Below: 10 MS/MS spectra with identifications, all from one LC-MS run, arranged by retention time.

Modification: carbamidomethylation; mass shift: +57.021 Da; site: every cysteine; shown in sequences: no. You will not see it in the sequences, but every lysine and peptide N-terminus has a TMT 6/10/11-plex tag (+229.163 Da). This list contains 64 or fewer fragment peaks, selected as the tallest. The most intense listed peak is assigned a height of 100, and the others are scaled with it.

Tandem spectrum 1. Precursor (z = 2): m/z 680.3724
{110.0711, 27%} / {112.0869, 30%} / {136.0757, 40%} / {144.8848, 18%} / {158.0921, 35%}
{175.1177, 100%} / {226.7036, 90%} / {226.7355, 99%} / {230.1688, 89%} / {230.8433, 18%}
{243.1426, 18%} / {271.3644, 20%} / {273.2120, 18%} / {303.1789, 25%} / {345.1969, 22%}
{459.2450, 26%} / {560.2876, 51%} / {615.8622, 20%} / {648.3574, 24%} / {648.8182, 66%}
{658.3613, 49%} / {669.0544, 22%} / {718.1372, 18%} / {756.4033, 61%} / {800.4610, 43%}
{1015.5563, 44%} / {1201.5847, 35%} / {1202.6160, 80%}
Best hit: DNTPVVTTQR
Assignment confidence: very strong, 99%
Elemental formula: C54[13C]4H99N16[15N]O20
Calculated mass: 1358.7357 Da
Share of listed intensity explained: 44%
Cleavages seen: 6 of 9
Order not shown by the fragments: P4-V5, V6-T8
Fragment ions:
- 112.0869: immonium R-NH3
- 158.0921: y1-NH3
- 175.1177: y1
- 230.1688: cleaved tag
- 303.1789: y2
- 345.1969: b1
- 459.2450: b2
- 560.2876: b3
- 756.4033: b5
- 800.4610: y7
- 1015.5563: y9

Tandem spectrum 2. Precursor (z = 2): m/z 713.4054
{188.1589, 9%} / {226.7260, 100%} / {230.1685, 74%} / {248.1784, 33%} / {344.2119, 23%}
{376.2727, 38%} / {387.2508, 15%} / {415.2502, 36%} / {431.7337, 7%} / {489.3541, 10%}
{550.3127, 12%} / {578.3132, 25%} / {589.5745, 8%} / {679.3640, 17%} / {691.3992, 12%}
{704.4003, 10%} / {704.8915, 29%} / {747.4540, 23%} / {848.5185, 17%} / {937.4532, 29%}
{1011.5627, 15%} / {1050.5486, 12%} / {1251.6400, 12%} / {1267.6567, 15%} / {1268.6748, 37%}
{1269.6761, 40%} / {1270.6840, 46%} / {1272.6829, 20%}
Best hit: NAYTGSNIK
Assignment confidence: very strong, 99%
Elemental formula: C57[13C]8H106N14[15N]2O19
Calculated mass: 1424.8029 Da
Share of listed intensity explained: 51%
Cleavages seen: 6 of 8
Order not shown by the fragments: G5-N7
Fragment ions:
- 230.1685: cleaved tag
- 344.2119: b1
- 376.2727: y1
- 387.2508: a2
- 415.2502: b2
- 489.3541: y2
- 550.3127: a3
- 578.3132: b3
- 679.3640: b4
- 704.4003: precursor-H2O²⁺
- 704.8915: precursor-NH3²⁺
- 747.4540: y5
- 937.4532: b7
- 1011.5627: y7
- 1050.5486: b8

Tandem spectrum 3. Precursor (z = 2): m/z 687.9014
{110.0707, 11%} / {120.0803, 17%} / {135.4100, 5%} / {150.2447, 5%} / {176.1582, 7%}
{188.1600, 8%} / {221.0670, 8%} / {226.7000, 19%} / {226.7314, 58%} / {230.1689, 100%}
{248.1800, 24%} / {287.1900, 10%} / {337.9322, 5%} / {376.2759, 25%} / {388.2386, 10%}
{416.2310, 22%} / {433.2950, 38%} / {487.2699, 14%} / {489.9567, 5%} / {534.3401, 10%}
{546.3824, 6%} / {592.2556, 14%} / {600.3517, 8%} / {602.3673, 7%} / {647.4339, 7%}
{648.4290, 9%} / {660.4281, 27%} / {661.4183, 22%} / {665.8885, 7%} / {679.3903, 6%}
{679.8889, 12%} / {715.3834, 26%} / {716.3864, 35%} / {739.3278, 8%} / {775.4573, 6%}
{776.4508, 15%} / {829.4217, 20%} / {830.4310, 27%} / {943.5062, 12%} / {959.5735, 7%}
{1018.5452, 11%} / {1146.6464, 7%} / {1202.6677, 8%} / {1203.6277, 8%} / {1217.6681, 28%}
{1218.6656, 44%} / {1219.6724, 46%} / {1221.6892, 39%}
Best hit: GEALDNIGK
Assignment confidence: very strong, 99%
Elemental formula: C54[13C]8H105N13[15N]2O19
Calculated mass: 1373.7920 Da
Share of listed intensity explained: 37%
Cleavages seen: 8 of 8
Order not shown by the fragments: none
Fragment ions:
- 230.1689: cleaved tag
- 287.1900: b1
- 376.2759: y1
- 388.2386: y5²⁺
- 416.2310: b2
- 433.2950: y2
- 487.2699: b3
- 546.3824: y3
- 600.3517: b4
- 660.4281: y4
- 679.3903: precursor-NH3²⁺
- 715.3834: b5
- 775.4573: y5
- 829.4217: b6
- 959.5735: y7

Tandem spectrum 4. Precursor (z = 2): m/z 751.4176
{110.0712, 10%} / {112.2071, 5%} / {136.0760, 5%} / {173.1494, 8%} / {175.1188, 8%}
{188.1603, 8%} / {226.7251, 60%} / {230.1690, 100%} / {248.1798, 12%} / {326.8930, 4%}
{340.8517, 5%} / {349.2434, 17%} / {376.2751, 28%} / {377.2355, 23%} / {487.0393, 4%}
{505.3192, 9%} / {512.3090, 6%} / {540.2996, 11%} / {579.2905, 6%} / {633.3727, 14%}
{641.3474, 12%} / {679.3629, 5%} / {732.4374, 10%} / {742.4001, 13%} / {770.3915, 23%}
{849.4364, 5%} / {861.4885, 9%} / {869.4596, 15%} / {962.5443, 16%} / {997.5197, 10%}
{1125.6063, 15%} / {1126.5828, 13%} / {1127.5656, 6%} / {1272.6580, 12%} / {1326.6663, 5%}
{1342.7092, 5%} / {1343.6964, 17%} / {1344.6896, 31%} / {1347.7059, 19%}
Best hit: FYTEVQEK
Assignment confidence: very strong, 99%
Elemental formula: C64[13C]8H110N12[15N]2O20
Calculated mass: 1500.8230 Da
Share of listed intensity explained: 57%
Cleavages seen: 7 of 7
Order not shown by the fragments: none
Fragment ions:
- 136.0760: immonium Y
- 230.1690: cleaved tag
- 349.2434: a1
- 376.2751: y1
- 377.2355: b1
- 505.3192: y2
- 512.3090: a2
- 540.2996: b2
- 633.3727: y3
- 641.3474: b3
- 732.4374: y4
- 742.4001: precursor-H2O²⁺
- 770.3915: b4
- 861.4885: y5
- 869.4596: b5
- 962.5443: y6
- 997.5197: b6
- 1125.6063: y7

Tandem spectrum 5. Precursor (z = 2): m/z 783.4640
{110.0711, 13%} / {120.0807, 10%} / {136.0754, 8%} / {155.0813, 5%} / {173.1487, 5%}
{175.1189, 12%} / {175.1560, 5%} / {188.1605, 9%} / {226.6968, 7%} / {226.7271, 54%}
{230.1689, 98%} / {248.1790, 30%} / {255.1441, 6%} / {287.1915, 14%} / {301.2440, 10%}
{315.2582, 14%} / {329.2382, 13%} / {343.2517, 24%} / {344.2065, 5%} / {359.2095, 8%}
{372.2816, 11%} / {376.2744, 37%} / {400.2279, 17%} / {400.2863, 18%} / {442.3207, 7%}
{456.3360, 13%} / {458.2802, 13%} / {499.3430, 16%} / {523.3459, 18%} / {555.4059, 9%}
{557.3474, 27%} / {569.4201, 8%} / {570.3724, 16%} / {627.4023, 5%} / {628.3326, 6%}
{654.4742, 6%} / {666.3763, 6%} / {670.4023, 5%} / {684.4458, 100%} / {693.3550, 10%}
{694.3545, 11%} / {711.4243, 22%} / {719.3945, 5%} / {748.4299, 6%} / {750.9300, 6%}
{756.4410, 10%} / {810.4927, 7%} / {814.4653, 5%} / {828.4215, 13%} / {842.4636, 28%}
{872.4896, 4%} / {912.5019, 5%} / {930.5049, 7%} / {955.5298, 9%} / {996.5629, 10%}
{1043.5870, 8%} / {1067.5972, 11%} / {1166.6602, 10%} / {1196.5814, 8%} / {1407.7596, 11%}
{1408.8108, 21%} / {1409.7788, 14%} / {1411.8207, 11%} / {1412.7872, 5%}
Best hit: GIVAGESSLFK
Assignment confidence: very strong, 99%
Elemental formula: C66[13C]8H122N14[15N]2O20
Calculated mass: 1564.9230 Da
Share of listed intensity explained: 33%
Cleavages seen: 9 of 10
Order not shown by the fragments: none
Fragment ions:
- 120.0807: immonium F
- 230.1689: cleaved tag
- 287.1915: b1
- 372.2816: a2
- 376.2744: y1
- 400.2863: b2
- 499.3430: b3
- 523.3459: y2
- 570.3724: b4
- 627.4023: b5
- 756.4410: b6
- 810.4927: y5
- 912.5019: b8-H2O
- 930.5049: b8
- 996.5629: y7
- 1043.5870: b9
- 1067.5972: y8
- 1166.6602: y9

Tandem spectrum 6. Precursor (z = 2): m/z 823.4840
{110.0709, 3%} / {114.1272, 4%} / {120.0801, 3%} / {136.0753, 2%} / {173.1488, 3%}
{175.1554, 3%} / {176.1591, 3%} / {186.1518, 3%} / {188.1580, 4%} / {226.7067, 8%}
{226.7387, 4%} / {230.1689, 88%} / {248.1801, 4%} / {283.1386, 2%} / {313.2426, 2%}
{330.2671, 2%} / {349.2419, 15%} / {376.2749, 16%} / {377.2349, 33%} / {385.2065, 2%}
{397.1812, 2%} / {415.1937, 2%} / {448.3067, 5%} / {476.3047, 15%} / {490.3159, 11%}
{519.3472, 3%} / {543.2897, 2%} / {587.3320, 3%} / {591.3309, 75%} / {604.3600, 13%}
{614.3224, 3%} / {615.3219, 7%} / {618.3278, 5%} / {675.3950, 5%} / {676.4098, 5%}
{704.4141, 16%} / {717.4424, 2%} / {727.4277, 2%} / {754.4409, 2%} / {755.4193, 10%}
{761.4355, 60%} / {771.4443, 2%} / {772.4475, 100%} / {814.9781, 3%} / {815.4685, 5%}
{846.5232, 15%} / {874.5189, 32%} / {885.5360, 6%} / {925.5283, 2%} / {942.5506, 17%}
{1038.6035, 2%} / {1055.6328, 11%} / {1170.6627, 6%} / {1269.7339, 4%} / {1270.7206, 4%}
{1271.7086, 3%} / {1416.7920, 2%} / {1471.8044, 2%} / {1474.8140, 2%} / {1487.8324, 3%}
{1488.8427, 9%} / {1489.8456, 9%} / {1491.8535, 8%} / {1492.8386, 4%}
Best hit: FVDIGIPANNK
Assignment confidence: very strong, 99%
Elemental formula: C70[13C]8H126N16[15N]2O20
Calculated mass: 1644.9605 Da
Share of listed intensity explained: 82%
Cleavages seen: 10 of 10
Order not shown by the fragments: none
Fragment ions:
- 120.0801: immonium F
- 230.1689: cleaved tag
- 283.1386: int(PAN)
- 349.2419: a1
- 376.2749: y1
- 377.2349: b1
- 385.2065: int(VDIG)
- 397.1812: int(PANN)
- 448.3067: a2
- 476.3047: b2
- 490.3159: y2
- 587.3320: y3-NH3
- 591.3309: b3
- 604.3600: y3
- 675.3950: y4
- 676.4098: a4
- 704.4141: b4
- 755.4193: y5-NH3
- 761.4355: b5
- 772.4475: y5
- 846.5232: a6
- 874.5189: b6
- 885.5360: y6
- 925.5283: y7-NH3
- 942.5506: y7
- 1038.6035: y8-NH3
- 1055.6328: y8
- 1170.6627: y9
- 1269.7339: y10
- 1270.7206: y10 13C
- 1271.7086: y10 13C2

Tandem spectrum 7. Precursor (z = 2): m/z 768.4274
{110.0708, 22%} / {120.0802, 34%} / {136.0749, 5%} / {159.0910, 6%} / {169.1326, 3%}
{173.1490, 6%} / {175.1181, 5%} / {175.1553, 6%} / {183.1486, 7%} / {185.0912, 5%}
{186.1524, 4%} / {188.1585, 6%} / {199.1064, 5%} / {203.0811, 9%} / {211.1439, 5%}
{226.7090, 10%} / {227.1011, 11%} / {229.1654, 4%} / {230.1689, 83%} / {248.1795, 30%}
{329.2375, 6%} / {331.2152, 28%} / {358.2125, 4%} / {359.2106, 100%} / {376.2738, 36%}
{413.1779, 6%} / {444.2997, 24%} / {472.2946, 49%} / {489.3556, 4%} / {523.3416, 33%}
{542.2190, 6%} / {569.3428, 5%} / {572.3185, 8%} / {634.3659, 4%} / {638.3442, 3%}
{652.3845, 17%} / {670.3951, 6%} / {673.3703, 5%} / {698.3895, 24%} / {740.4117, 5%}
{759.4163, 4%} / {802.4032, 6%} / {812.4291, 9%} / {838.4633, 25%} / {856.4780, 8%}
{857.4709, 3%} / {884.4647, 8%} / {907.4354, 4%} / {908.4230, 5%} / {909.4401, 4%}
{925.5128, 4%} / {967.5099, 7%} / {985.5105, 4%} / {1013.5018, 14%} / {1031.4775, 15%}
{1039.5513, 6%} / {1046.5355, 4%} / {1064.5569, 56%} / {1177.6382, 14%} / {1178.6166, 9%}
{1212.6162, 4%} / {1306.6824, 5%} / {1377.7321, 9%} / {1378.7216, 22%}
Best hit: ELPEWEFK
Assignment confidence: very strong, 99%
Elemental formula: C68[13C]8H112N12[15N]2O19
Calculated mass: 1534.8437 Da
Share of listed intensity explained: 71%
Cleavages seen: 7 of 7
Order not shown by the fragments: none
Fragment ions:
- 120.0802: immonium F
- 159.0910: immonium W
- 183.1486: int(LP-CO)
- 199.1064: int(PE-CO)
- 211.1439: int(LP)
- 227.1011: int(PE)
- 230.1689: cleaved tag
- 331.2152: a1
- 359.2106: b1
- 376.2738: y1
- 413.1779: int(PEW)
- 444.2997: a2
- 472.2946: b2
- 523.3416: y2
- 542.2190: int(PEWE)
- 569.3428: b3
- 634.3659: y3-H2O
- 652.3845: y3
- 670.3951: a4
- 698.3895: b4
- 759.4163: precursor-H2O²⁺
- 838.4633: y4
- 856.4780: a5
- 857.4709: a5 13C
- 884.4647: b5
- 967.5099: y5
- 985.5105: a6
- 1013.5018: b6
- 1064.5569: y6
- 1177.6382: y7

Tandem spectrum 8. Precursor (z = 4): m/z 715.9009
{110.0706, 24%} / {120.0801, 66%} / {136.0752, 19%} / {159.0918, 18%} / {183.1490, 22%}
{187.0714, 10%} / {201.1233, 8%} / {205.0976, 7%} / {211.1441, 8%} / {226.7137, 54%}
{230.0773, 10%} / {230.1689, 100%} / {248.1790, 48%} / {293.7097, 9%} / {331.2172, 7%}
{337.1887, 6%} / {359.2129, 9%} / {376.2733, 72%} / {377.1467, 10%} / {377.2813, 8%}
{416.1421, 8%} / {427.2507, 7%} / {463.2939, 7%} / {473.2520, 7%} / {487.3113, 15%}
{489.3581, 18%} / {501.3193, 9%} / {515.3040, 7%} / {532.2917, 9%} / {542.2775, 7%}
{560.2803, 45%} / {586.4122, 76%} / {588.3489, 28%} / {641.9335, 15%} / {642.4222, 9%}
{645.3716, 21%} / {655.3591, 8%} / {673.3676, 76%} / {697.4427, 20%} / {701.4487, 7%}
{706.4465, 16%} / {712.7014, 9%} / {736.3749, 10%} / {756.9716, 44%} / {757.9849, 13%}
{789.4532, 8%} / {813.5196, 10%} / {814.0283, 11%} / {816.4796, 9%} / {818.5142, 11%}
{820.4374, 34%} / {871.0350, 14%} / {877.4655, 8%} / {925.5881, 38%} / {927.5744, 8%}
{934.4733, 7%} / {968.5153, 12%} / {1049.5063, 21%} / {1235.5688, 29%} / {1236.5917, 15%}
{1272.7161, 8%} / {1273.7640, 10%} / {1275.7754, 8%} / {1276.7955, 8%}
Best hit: ENSLFGGDADITEKPIEPIK
Assignment confidence: very strong, 99%
Elemental formula: C120[13C]12H213N26[15N]3O40
Calculated mass: 2859.5838 Da
Share of listed intensity explained: 75%
Cleavages seen: 17 of 19
Order not shown by the fragments: P15-E17
Fragment ions:
- 120.0801: immonium F
- 183.1490: int(PI-CO)
- 187.0714: int(DA)
- 201.1233: int(SL)
- 205.0976: int(FG)
- 211.1441: int(PI)
- 230.0773: int(GGD)
- 230.1689: cleaved tag
- 293.7097: y3²⁺
- 331.2172: a1
- 359.2129: b1
- 376.2733: y1
- 377.1467: int(FGGD)
- 377.2813: y1 13C
- 463.2939: y6²⁺
- 473.2520: b2
- 487.3113: int(EK)
- 489.3581: y2
- 532.2917: a3
- 542.2775: b3-H2O
- 560.2803: b3
- 586.4122: y3
- 588.3489: int(TEK)
- 641.9335: y7²⁺
- 645.3716: a4
- 655.3591: b4-H2O
- 673.3676: b4
- 697.4427: y4-H2O
- 706.4465: y8²⁺
- 756.9716: y9²⁺
- 813.5196: y10²⁺
- 814.0283: y10²⁺ 13C
- 820.4374: b5
- 871.0350: y11²⁺
- 877.4655: b6
- 925.5881: y6
- 934.4733: b7
- 968.5153: b14²⁺
- 1049.5063: b8
- 1235.5688: b10
- 1236.5917: b10 13C

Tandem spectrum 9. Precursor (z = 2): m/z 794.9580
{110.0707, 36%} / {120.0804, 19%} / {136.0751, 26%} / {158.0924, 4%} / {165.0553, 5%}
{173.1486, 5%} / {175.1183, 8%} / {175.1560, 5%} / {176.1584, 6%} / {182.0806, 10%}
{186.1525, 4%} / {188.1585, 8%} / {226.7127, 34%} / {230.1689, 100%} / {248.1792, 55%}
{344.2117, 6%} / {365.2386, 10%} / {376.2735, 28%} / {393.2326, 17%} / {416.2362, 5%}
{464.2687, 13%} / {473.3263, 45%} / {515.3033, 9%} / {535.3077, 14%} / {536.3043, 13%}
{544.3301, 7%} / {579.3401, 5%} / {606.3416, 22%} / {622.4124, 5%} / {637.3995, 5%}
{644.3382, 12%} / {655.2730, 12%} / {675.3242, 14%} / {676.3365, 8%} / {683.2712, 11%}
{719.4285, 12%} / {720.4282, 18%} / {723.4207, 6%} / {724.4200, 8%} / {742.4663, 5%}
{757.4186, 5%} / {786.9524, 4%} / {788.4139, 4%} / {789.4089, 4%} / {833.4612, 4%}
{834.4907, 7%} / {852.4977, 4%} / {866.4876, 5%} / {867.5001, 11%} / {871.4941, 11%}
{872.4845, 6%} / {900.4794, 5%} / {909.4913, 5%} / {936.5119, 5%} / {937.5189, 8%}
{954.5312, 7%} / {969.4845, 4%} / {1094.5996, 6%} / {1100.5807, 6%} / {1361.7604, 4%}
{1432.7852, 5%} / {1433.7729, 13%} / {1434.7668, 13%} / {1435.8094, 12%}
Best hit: YAAALFSYPK
Assignment confidence: very strong, 99%
Elemental formula: C72[13C]8H119N13[15N]2O18
Calculated mass: 1587.9067 Da
Share of listed intensity explained: 40%
Cleavages seen: 8 of 9
Order not shown by the fragments: S7-Y8
Fragment ions:
- 120.0804: immonium F
- 136.0751: immonium Y
- 230.1689: cleaved tag
- 365.2386: a1
- 376.2735: y1
- 393.2326: b1
- 464.2687: b2
- 473.3263: y2
- 535.3077: b3
- 606.3416: b4
- 719.4285: b5
- 723.4207: y4
- 866.4876: b6

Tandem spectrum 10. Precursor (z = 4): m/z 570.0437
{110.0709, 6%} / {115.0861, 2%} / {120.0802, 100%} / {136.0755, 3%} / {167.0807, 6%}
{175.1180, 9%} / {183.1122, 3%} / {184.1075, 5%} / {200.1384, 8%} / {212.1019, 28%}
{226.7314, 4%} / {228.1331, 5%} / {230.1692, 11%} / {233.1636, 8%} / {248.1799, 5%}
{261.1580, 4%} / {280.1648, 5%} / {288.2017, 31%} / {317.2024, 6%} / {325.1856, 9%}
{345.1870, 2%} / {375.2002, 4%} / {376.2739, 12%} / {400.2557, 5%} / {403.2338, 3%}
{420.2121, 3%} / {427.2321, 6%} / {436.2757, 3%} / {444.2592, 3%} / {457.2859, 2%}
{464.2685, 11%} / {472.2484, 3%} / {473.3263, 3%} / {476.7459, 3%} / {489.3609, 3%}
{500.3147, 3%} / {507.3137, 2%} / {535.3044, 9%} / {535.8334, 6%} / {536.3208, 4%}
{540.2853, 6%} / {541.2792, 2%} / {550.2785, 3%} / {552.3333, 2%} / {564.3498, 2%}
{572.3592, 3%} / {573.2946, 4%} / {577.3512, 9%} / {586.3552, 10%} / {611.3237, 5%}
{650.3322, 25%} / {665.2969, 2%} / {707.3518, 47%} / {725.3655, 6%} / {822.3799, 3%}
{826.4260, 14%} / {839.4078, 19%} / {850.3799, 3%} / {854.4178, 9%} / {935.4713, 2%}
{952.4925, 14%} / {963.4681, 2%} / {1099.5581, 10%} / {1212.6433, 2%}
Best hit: SFADGFPNLFINNAHDIR
Assignment confidence: very strong, 99%
Elemental formula: C101[13C]4H154N27[15N]O29
Calculated mass: 2276.1541 Da
Share of listed intensity explained: 79%
Cleavages seen: 15 of 17
Protein match: Ribose-phosphate pyrophosphokinase 4 (PRS4, Q680A5)
Order not shown by the fragments: P7-N8, H15-D16
Fragment ions:
- 110.0709: immonium H
- 120.0802: immonium F
- 175.1180: y1
- 184.1075: int(PN-CO)
- 200.1384: int(NL-CO)
- 212.1019: int(PN)
- 228.1331: int(NL)
- 230.1692: cleaved tag
- 233.1636: int(LF-CO)
- 261.1580: int(LF)
- 288.2017: y2
- 317.2024: b1
- 325.1856: int(PNL)
- 375.2002: int(NLF)
- 420.2121: y7²⁺
- 436.2757: a2
- 464.2685: b2
- 472.2484: int(FPNL)
- 476.7459: y8²⁺
- 507.3137: a3
- 535.3044: b3
- 540.2853: y4
- 541.2792: y9-H2O²⁺
- 550.2785: y9²⁺
- 611.3237: y5
- 650.3322: b4
- 707.3518: b5
- 725.3655: y6
- 822.3799: y7-NH3
- 826.4260: a6
- 839.4078: y7
- 854.4178: b6
- 935.4713: y8-NH3
- 952.4925: y8
- 1099.5581: y9
- 1212.6433: y10

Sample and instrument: The analysed material came from Arabidopsis thaliana. The sample: material: whole seedlings. Digestion enzyme: trypsin. Acquired on Q Exactive with HCD.